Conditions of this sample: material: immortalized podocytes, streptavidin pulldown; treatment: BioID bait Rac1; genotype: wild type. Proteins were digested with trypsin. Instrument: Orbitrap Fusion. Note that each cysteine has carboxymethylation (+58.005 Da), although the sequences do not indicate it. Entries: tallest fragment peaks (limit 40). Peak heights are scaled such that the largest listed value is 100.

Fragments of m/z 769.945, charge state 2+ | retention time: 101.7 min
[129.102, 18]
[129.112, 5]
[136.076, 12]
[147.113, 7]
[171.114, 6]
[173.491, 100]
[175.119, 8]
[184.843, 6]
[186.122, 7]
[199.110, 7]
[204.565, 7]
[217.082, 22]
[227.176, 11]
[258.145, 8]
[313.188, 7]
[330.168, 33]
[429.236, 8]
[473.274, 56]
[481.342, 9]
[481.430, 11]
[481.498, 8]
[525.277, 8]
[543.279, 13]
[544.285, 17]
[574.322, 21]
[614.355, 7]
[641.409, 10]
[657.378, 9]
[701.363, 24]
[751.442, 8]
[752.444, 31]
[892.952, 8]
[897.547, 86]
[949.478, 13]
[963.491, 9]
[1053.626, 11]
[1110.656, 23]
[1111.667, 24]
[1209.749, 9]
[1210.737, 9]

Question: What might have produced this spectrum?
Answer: TDIVGGVPIITPTQK [99%]

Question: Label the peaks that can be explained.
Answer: 147.113 y1; 473.274 y4; 574.322 y5; 897.547 y8; 1053.626 y10; 1110.656 y11; 217.082 b2; 330.168 b3; 429.236 b4; 543.279 b6; 129.102 y1-18; 258.145 y2-17; 171.114 internal TP-28; 199.110 internal TP; 227.176 internal II; 313.188 internal VGGV; 1111.667 y11 13C

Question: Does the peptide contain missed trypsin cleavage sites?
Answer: No missed cleavages.

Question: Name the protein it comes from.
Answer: Pleckstrin homology domain-containing family A member 1 (PLEKHA1, Q9HB21), residues 143 to 157.

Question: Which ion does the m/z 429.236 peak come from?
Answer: For m/z 429.236, the assignment is b4: the first 4 residues (TDIV), charge 1+.